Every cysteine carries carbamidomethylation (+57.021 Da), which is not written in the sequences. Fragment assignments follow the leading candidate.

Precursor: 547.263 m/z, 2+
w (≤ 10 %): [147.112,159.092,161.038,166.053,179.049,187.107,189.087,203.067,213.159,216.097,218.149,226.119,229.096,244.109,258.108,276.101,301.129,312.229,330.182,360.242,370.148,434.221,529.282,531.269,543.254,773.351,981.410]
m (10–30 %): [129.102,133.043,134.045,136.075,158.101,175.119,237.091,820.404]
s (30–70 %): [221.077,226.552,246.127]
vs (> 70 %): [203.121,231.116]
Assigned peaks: 129.102 = y1-H2O, 133.043 = a1, 147.112 = y1, 218.149 = y2, 246.127 = a2, 434.221 = y4, 820.404 = y8
Best hit: CISGEITDAK 90%
Chemical formula: C44H76N12O18S
Calculated monoisotopic mass: 1092.5121 Da
Intensity explained: 21%
Cleavages seen: 4 of 9
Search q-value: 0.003
Taxon: Fervidobacterium pennivorans
Measured neutral mass: 1092.511 Da

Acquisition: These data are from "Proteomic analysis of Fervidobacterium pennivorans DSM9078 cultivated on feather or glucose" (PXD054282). Sample source (organism): Fervidobacterium pennivorans DSM 9078. enzyme=trypsin. Spectra were acquired on Orbitrap Exploris 480.